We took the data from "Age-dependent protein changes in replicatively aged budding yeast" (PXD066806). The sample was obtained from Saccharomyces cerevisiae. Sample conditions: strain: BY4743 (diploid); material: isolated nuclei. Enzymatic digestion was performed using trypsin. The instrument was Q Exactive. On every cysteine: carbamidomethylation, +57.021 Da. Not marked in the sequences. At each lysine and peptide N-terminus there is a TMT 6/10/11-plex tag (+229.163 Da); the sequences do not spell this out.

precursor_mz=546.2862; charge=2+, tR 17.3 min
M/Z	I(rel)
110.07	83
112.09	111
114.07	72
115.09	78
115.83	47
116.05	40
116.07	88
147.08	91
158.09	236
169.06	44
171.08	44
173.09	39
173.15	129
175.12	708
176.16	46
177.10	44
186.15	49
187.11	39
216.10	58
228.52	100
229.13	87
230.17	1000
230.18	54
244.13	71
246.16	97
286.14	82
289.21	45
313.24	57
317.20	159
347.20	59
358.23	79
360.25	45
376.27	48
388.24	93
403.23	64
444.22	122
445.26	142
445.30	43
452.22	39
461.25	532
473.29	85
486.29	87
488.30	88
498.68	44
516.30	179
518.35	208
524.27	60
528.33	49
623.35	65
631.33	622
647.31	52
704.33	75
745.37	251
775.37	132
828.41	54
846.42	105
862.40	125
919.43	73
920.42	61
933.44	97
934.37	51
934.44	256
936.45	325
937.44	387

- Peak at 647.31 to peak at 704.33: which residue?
  Subtraction gives 57.02, which matches the residue mass of glycine (G) (57.02).

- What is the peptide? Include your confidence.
  SAGADNTAR
Match probability: 99%

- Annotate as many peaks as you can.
  - 230.17: intact tag
- 175.12: y1
- 631.33: b5
- 461.25: y4
- 745.37: b6
- 158.09: y1-NH3
- 516.30: b4
- 317.20: b1
- 445.26: b3
- 775.37: y8
- 444.22: y4-NH3
- 112.09: imm(R-NH3)
- 846.42: b7
- 246.16: y2
- 388.24: b2
- 488.30: a4
- 229.13: y2-NH3
- 704.33: y7
- 347.20: y3
- 216.10: internal-NT
- 828.41: b7-H2O
- 647.31: y6
- 289.21: a1
- 360.25: a2
- 173.09: internal-TA

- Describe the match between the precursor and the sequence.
  The error is +0.8 ppm, given a calculated m/z of 546.2858.